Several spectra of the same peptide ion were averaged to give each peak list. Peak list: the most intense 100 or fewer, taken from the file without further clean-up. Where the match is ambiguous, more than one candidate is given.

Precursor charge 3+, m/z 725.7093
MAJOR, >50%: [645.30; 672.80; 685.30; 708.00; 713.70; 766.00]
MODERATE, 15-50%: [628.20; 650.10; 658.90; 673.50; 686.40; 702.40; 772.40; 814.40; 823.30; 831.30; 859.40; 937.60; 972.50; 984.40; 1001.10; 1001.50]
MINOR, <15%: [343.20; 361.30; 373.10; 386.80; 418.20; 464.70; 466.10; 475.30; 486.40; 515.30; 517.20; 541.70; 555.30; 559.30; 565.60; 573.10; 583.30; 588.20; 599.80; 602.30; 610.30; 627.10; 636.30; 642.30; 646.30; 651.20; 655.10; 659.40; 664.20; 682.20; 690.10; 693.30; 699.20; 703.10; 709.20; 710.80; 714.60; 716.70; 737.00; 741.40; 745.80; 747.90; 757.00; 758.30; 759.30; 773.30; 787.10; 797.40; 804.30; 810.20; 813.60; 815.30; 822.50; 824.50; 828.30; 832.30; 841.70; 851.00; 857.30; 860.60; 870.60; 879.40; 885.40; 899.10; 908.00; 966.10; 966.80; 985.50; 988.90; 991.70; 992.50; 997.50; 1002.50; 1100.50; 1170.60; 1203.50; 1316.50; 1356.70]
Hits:
  QAANFIWPFQLSSPLGGWR (secure)
Elemental formula: C104H147N27O25
Explained intensity: 57%
Protein match: Large ribosomal subunit protein uL30C (rpl701, O60143)
Protein positions: 205-223
Species: Schizosaccharomyces pombe
Fragment ions:
343.20 y2-H2O or y6++
361.30 y2
418.20 y3
475.30 y4
588.20 y5
602.30 b10++
628.20 b6-NH3
645.30 b6
646.30 b6 iso1
658.90 b11++
672.80 y12++
685.30 y6
686.40 y6 iso1
702.40 b12++
737.00 b13-H2O++
745.80 b13++
757.00 y13-H2O++
766.00 y13++
772.40 y7
773.30 y7 iso1
813.60 y14-H2O++
814.40 b7-NH3
815.30 b7-NH3 iso1
822.50 y14++
831.30 b7
832.30 b7 iso1
851.00 b15++
859.40 y8
860.60 y8 iso1
879.40 b16++
908.00 b17++
972.50 y9
1001.10 b18++
1100.50 y10
1203.50 b10

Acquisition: Species: Schizosaccharomyces pombe. Dissociation method: CID. Fragment m/z values are accurate only to about 0.5.